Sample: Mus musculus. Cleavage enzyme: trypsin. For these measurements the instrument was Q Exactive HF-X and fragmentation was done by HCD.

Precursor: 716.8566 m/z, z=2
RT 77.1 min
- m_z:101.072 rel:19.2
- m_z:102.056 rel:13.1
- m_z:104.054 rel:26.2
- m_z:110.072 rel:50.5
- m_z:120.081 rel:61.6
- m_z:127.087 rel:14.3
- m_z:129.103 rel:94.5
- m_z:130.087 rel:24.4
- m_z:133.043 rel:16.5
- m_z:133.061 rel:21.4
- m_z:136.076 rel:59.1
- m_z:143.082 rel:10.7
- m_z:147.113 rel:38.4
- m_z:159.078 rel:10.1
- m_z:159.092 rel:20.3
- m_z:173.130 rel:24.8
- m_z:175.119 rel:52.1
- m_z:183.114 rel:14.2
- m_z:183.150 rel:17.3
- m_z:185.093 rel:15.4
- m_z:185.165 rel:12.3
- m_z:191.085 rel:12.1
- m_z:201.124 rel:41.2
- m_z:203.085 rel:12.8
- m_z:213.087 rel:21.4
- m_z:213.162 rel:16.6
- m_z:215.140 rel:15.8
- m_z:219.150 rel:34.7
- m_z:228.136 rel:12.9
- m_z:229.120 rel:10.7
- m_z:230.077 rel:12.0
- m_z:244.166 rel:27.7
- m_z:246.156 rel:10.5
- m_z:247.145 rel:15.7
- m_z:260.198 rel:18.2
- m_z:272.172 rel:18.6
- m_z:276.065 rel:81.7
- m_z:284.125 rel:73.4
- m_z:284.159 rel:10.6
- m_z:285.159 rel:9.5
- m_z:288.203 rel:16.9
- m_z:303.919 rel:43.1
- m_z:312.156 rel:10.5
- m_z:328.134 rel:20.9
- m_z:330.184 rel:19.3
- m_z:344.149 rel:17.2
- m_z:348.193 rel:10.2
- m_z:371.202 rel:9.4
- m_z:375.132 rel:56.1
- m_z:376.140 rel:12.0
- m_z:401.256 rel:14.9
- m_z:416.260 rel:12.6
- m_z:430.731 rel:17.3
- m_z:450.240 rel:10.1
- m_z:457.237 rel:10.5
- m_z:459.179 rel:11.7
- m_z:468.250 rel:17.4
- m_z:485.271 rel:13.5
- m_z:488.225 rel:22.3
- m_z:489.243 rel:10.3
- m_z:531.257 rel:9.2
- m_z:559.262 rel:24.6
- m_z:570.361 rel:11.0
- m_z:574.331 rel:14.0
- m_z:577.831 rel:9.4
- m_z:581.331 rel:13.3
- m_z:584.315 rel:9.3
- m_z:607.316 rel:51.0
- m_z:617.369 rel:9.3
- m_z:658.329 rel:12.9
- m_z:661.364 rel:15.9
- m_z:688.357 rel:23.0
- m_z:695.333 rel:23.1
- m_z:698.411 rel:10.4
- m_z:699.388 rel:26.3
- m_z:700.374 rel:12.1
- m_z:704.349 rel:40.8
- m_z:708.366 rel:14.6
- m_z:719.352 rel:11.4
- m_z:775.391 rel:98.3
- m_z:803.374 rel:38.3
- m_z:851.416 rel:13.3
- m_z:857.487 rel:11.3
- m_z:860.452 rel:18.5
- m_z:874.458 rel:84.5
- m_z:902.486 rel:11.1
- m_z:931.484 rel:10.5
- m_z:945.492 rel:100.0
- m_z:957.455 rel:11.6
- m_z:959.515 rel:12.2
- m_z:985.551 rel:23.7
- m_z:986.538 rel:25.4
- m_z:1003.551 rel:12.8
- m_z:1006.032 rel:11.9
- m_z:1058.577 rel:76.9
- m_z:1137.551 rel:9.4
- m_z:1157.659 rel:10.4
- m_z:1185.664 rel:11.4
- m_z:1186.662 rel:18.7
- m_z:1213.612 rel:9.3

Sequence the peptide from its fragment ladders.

At charge 2+, a precursor m/z of 716.8566 gives a neutral mass of 1431.699 Da.

y ions: C-terminus first, starting mass water plus a proton (19.018):
y1 175.119: +156.101 = R
y2 288.203: +113.084 = L/I
y3 416.260: +128.057 = Q
y5 704.349: +288.089 = maybe C(+57.02) + Q; order not shown
y6 775.391: +71.042 = A
y7 874.458: +99.067 = V
y8 945.492: +71.034 = A
y9 1058.577: +113.085 = L/I
y10 1157.659: +99.082 = V
MH+ - last y ion: 275.05 = maybe C(+57.02) + D; order not shown

b ions, from the N-terminus, starting at a proton (1.007):
b2 276.065: +275.058 = maybe C(+57.02) + D; order not shown
b3 375.132: +99.067 = V
b4 488.225: +113.093 = L/I
b5 559.262: +71.037 = A
b6 658.329: +99.067 = V

Together the steps give <275.058>VLAVA<288.089>QLR, with each open stretch written as its mass. Leu and Ile weigh the same, so both are written L.

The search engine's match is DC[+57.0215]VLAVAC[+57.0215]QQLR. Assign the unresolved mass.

275.058: DC[+57.0215], 275.058 by calculation
288.089: C[+57.0215]Q, 288.089 by calculation
Total: 1431.696 Da calculated, 1431.699 Da from the precursor.

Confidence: near certain, 99%
Interpreted peaks: 101.072 immonium Q, 133.043 immonium C(cam), 175.119 y1, 276.065 b2, 288.203 y2, 375.132 b3, 416.260 y3, 488.225 b4, 531.257 a5, 559.262 b5, 658.329 b6, 704.349 y5, 775.391 y6, 874.458 y7, 945.492 y8, 1058.577 y9, 1157.659 y10